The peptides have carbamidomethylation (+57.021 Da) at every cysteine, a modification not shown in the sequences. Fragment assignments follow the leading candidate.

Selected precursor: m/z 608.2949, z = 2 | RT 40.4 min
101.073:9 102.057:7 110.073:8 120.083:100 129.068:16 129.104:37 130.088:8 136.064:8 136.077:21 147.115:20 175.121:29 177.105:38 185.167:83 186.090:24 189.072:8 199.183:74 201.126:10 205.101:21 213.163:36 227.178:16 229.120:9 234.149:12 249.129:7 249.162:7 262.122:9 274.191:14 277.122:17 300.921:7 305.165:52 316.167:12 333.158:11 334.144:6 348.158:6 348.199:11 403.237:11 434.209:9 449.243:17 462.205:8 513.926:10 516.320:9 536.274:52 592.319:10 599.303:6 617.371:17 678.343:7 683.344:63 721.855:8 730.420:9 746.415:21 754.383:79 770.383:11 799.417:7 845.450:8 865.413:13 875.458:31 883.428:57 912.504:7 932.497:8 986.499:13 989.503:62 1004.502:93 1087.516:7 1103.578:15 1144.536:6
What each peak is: 101.073: a2, 102.057: immonium E, 120.083: immonium F, 129.068: b2, 129.104: y1-H2O, 130.088: y1-NH3, 147.115: y1, 186.090: b3, 234.149: y2, 262.122: internal GGF, 305.165: a4, 333.158: b4, 334.144: internal GFE, 348.158: internal FEA, 434.209: a5, 449.243: y4, 462.205: b5, 536.274: y5, 683.344: y6, 754.383: y7, 865.413: y8-H2O, 883.428: y8, 1087.516: y10, 1144.536: y11
Candidates:
* AGGFEAFSTNSK (almost certain, 99%)
Modifications: none; Molecular formula: C53H78N14O19; Calculated mass: 1214.5568 Da; Explained intensity: 44%; Cleavages seen: 10 of 11; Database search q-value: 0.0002
Probably mixed in: IVEEETLEVR/2 at m/z 608.83, with 175.121: y1, 213.163: b2, 274.191: y2, 403.237: y3, 516.320: y4, 617.371: y5, 746.415: y6, 875.458: y7, 1004.502: y8, 1103.578: y9

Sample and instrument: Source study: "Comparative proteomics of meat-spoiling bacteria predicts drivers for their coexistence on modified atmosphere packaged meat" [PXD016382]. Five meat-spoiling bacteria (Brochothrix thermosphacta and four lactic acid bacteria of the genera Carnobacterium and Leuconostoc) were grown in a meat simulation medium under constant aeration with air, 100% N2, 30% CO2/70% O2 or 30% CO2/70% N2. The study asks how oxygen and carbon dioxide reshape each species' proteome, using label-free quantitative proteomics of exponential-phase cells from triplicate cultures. Sample details: material: bacterial cells; medium: meat simulation medium; time: exponential growth phase. The sample was digested using trypsin. Precursors were fragmented using HCD; instrument: Q Exactive HF-X.